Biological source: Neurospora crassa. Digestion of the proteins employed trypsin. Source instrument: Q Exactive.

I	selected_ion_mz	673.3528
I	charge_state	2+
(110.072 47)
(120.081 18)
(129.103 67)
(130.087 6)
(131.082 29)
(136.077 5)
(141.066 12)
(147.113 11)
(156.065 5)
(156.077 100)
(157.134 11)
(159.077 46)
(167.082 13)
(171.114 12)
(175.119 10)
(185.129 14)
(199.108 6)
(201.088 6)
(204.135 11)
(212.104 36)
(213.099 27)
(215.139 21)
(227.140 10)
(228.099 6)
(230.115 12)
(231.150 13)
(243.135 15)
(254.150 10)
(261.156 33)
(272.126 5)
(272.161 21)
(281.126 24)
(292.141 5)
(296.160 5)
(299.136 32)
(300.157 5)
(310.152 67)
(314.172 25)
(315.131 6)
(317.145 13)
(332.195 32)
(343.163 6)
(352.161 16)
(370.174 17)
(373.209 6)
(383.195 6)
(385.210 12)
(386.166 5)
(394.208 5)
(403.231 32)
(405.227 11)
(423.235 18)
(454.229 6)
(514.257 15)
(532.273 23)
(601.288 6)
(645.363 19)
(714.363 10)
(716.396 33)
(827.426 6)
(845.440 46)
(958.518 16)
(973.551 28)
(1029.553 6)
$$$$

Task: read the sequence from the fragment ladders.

The uncharged mass of the precursor at m/z 673.3528 (2+) is 1344.691 Da.

y series, C-terminal end first, starting from the mass of water plus a proton (19.018):
y1 147.113: +128.095 = K
y2 204.135: +57.022 = G
y3 261.156: +57.021 = G
y4 332.195: +71.039 = A
y5 403.231: +71.036 = A
y6 532.273: +129.042 = E
y7 645.363: +113.090 = L/I
y8 716.396: +71.033 = A
y9 845.440: +129.044 = E
y10 958.518: +113.078 = L/I
y11 1029.553: +71.035 = A
Going from the last y ion to the whole peptide (MH+): 316.15 = a gap, perhaps C(+57.02) + R

b series from the N-terminal end, starting value H+ (1.007):
b2 159.077: +158.070 = a gap, perhaps A + S, or G + T
b3 230.115: +71.038 = A
b4 317.145: +87.030 = S

That gives [158.070 Da]ASALEALEAAGGK; these steps do not settle the rest. Leu and Ile weigh the same, so both are written L.

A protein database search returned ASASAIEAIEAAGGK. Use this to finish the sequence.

158.070 Da is AS, whose residues add up to 158.069.
Calculated mass 1344.689 Da; observed 1344.691 Da.

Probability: 99%
Ion assignments: 147.113 -> y1; 204.135 -> y2; 261.156 -> y3; 332.195 -> y4; 403.231 -> y5; 532.273 -> y6; 645.363 -> y7; 716.396 -> y8; 845.440 -> y9; 958.518 -> y10; 1029.553 -> y11; 159.077 -> b2; 230.115 -> b3; 317.145 -> b4; 129.103 -> y1-H2O; 130.087 -> y1-NH3; 514.257 -> y6-H2O; 827.426 -> y9-H2O; 141.066 -> b2-H2O; 212.104 -> b3-H2O; 299.136 -> b4-H2O; 370.174 -> b5-H2O; 131.082 -> a2; 157.134 -> int. AI-CO; 185.129 -> int. AI; 201.088 -> int. EA; 215.139 -> int. IE-CO; 243.135 -> int. IE; 254.150 -> int. SAI-H2O; 272.126 -> int. EAA; 272.161 -> int. SAI; 296.160 -> int. AIE-H2O; 314.172 -> int. AIE; 385.210 -> int. AIEA